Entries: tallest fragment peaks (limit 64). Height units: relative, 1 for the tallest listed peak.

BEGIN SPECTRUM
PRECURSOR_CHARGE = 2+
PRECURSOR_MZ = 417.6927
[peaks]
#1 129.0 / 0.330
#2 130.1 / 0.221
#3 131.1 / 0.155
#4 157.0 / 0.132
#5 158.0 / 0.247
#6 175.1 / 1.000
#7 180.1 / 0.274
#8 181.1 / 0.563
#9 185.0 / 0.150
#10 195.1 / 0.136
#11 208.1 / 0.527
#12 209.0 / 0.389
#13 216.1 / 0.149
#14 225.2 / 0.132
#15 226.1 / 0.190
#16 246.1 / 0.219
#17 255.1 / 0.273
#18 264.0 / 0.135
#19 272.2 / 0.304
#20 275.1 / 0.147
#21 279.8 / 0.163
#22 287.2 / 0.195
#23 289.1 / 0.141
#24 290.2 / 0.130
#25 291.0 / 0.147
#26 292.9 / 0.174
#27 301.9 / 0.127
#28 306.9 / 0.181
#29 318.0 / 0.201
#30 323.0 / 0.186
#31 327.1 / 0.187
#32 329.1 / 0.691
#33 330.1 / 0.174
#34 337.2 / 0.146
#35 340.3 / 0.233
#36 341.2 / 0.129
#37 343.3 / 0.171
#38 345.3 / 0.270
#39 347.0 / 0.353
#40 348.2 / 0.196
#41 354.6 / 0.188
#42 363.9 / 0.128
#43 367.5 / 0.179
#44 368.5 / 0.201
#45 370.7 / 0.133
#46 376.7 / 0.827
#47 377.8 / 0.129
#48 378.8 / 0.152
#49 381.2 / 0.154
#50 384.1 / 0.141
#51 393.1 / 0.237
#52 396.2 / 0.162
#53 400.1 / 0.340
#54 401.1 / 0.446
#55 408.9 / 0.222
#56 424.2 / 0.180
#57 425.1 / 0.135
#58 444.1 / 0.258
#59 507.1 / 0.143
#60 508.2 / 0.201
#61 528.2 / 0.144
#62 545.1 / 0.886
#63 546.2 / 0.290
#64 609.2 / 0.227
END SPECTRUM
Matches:
- QPTDM[Oxidation]AR (prob. 95%)
Modified residues: oxidation on M5 | Formula: C32H55N11O13S | Calculated mass: 833.3702 Da | Precursor error: +0.8 ppm | Bonds covered: 5 of 6 | Precursor neutral mass: 833.371 Da | Residues the ladder does not order: Q1-P2
Annotation: 175.1 = y1+ | 208.1 = b2-H2O+ | 393.1 = y3+ | 609.2 = y5+ | 246.1 = y2+ | 508.2 = y4+ | 226.1 = b2+ | 327.1 = b3+ | 157.0 = y1-H2O+

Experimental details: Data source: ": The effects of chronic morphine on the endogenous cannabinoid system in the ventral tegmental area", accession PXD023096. Taxonomy: Rattus norvegicus. Experimental condition: strain: Sprague Dawley; material: ventral tegmental area tissue; extract: RIPA lysate, SDS-PAGE in-gel trypsin digest. The mass spectrometer used for acquisition was Orbitrap Fusion Lumos. Fragment m/z values are accurate only to about 0.5.